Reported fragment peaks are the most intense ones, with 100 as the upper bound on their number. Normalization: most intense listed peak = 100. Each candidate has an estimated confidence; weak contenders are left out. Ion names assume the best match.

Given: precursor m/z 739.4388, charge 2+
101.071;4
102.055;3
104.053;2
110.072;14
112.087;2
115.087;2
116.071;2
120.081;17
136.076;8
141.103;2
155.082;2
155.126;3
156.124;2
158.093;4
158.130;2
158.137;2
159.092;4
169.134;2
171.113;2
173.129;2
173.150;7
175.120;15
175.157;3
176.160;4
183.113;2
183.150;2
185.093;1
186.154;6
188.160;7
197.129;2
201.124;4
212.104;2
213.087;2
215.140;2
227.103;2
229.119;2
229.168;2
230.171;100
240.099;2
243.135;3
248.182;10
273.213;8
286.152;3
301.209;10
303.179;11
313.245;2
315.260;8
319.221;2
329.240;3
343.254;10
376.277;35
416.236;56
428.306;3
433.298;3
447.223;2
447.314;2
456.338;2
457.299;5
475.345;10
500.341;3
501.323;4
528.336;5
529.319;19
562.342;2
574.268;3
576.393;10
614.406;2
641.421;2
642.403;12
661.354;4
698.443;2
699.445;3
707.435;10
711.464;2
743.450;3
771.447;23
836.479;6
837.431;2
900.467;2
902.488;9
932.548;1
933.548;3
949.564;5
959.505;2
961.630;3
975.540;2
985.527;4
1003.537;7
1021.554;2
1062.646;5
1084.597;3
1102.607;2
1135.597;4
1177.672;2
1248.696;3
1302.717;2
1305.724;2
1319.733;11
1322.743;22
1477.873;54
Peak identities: 102.055 Imm-E | 104.053 Imm-M | 230.171 whole tag | 273.213 a1 | 301.209 b1 | 376.277 y1 | 416.236 b2 | 475.345 y2 | 501.323 a3 | 529.319 b3 | 576.393 y3 | 614.406 a4 | 642.403 b4 | 707.435 y4 | 743.450 a5 | 771.447 b5 | 836.479 y5 | 902.488 b6 | 949.564 y6 | 975.540 a7 | 985.527 b7-H2O | 1003.537 b7 | 1062.646 y7 | 1084.597 b8-H2O | 1102.607 b8 | 1177.672 y8 | 1477.873 p
Candidate sequences:
#1 [TMT6plex]-ADILEMTVK[TMT6plex] (0.99)
Modifications: a TMT 6/10/11-plex tag on the N-terminus and a TMT 6/10/11-plex tag on K9; Monoisotopic mass: 1476.8627 Da; Explained intensity: 58%; Bond coverage: 8 of 8; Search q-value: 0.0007; Protein match: Transcription factor HES-1 (HES1, Q14469); Residues: 78-86; Species: Homo sapiens; Observed mass: 1476.863 Da

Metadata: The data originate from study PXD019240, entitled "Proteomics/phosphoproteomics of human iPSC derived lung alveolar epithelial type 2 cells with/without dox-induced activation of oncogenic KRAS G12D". The biological source of the sample is Homo sapiens. Experimental condition: strain: iPSC line with NKX2-1 GFP and SFTPC tdTomato reporters; material: iPSC-derived alveolar epithelial type 2 cells; genotype: doxycycline-inducible KRAS G12D in AAVS1; extract: whole proteome; tmt mix: doxycycline vs vehicle. Cleaved with trypsin. The instrument used was Q Exactive HF-X. Fragment peaks have been charge-reduced to 1+ wherever their charge could be determined.